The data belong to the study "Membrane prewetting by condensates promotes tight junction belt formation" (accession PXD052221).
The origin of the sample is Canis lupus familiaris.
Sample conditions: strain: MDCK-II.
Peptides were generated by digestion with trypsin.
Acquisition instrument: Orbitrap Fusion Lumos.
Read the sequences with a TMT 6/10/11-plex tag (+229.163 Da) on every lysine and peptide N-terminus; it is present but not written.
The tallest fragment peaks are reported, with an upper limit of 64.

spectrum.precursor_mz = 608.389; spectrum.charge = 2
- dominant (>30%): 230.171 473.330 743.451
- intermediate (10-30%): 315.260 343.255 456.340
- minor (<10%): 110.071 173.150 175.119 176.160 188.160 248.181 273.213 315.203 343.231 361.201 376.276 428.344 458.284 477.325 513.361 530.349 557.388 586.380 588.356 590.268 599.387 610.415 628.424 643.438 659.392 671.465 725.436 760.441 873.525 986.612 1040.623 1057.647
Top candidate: LLTADPK [likely]; alternatively IITADPK [long shot]
Measured neutral mass: 1214.763 Da
Interpreted peaks, taking the likeliest candidate: tag ion (230.17), a1 (315.26), b1 (343.26), y1 (376.28), a2 (428.34), b2 (456.34), y2 (473.33), b3 (557.39), y3 (588.36), p-H2O++ (599.39), b4-H2O (610.42), b4 (628.42), y4 (659.39), b5-H2O (725.44), b5 (743.45), y5 (760.44), y6 (873.53)